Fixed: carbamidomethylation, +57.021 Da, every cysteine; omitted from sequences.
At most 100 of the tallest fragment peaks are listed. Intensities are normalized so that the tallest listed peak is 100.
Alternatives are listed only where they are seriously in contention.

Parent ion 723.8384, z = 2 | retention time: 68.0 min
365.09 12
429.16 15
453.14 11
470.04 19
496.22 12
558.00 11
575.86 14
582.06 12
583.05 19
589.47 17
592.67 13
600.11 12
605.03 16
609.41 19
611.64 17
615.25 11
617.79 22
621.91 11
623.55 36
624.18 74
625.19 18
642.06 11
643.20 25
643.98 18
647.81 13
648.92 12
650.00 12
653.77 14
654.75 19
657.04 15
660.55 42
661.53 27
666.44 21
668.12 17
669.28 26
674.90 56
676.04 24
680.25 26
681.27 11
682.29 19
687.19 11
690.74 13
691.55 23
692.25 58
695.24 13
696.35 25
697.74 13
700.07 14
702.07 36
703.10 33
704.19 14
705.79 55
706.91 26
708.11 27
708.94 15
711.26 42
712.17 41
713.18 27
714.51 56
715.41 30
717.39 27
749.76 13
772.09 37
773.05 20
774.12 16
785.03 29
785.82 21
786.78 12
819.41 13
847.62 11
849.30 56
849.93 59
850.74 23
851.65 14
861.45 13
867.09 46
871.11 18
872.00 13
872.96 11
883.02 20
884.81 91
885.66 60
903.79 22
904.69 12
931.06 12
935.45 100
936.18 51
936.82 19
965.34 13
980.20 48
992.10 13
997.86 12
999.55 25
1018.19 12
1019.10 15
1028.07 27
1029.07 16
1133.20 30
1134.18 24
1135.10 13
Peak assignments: 365.09: y_3+; 429.16: b_4+; 496.22: y_4+; 623.55: y_10++; 643.20: y_5+; 657.04: b_6-H2O+; 714.51: prec-H2O++; 772.09: y_6+; 773.05: y_6+ isotope; 871.11: y_7+; 872.00: y_7+ isotope; 1018.19: y_8+; 1133.20: y_9+; 1134.18: y_9+ isotope
What it could be:
1) VTIDM(ox)VEM(ox)MFAK (weak, 50%)
2) VTIDM(ox)VEMM(ox)FAK (very weak, 35%)
These differ only in where the modification sits.

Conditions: The protein sample was treated with trypsin for digestion. Fragmentation technique: CID. MS2 resolution: low (0.5 m/z tolerance).